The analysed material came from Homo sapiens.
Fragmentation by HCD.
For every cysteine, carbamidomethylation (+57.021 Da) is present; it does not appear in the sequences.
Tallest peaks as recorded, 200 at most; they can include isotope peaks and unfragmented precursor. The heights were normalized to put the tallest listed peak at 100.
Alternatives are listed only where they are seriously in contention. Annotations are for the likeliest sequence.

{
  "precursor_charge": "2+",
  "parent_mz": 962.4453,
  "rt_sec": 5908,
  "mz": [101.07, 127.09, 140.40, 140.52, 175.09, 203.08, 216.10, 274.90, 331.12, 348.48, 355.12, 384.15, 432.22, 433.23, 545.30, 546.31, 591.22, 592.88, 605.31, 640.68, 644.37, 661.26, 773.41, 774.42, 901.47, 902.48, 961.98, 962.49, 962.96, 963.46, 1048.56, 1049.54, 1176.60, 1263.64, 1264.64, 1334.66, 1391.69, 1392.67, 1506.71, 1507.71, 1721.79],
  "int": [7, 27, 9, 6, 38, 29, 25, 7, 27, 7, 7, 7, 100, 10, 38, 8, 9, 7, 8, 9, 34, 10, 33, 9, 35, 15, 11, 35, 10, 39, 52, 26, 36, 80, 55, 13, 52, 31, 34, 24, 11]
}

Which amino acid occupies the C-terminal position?
It is glutamate (E).

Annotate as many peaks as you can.
y3 = 432.22; y4 = 545.30; y5 = 644.37; y6 = 773.41; y7 = 901.47; y8 = 1048.56; y9 = 1176.60; y10 = 1263.64; y11 = 1334.66; y12 = 1391.69; y13 = 1506.71; y15 = 1721.79; b2 = 203.08; b7 = 661.26; a2 = 175.09; internal SQ = 216.10; internal SQD = 331.12; imm. Q = 101.07; y4 13C = 546.31; y6 13C = 774.42; y10 13C = 1264.64; y13 13C = 1507.71

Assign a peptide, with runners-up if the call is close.
1) AMSQDGASQFQEVIRQE (prob. 99%)

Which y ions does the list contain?
y3, y4, y5, y6, y7, y8, y9, y10, y11, y12, y13 and y15.